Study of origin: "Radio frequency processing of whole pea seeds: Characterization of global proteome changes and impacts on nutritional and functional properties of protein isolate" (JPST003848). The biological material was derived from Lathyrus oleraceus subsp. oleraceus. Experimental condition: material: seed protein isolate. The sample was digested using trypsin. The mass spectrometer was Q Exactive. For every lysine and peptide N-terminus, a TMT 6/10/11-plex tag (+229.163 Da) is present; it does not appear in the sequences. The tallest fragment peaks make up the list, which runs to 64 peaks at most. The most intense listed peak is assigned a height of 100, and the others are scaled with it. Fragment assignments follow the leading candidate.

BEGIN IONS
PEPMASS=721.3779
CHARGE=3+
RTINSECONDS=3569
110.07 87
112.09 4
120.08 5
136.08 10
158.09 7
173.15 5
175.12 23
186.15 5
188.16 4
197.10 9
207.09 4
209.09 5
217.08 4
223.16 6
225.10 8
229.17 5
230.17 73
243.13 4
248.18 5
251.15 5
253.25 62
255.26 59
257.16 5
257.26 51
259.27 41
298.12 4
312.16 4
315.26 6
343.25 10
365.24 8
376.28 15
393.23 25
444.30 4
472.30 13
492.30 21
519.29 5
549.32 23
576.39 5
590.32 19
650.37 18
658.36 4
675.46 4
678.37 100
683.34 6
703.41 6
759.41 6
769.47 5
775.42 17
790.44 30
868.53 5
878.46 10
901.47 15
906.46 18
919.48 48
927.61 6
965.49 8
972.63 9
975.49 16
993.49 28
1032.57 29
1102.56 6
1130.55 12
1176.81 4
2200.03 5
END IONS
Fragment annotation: [(110.07, "immonium H"), (112.09, "immonium R-NH3"), (136.08, "immonium Y"), (158.09, "y1-NH3"), (175.12, "y1"), (197.10, "int. SH-CO"), (207.09, "int. SH-H2O"), (217.08, "int. ES"), (223.16, "int. HL-CO"), (225.10, "int. SH"), (230.17, "cleaved tag"), (243.13, "int. LE"), (251.15, "int. HL"), (257.16, "y2-NH3"), (365.24, "a1"), (393.23, "b1"), (492.30, "b2"), (519.29, "y5"), (549.32, "b3"), (590.32, "y6"), (650.37, "a4"), (678.37, "b4"), (703.41, "y7"), (775.42, "b5"), (790.44, "y8"), (878.46, "a6"), (901.47, "y9-H2O"), (906.46, "b6"), (919.48, "y9"), (965.49, "a7"), (975.49, "b7-H2O"), (993.49, "b7"), (1032.57, "y10"), (1102.56, "a8"), (1130.55, "b8")]
Match: YVGEPMSHLESIASSAVR
Est. probability: 99%
Modifications: only the fixed ones
Matched intensity: 66%
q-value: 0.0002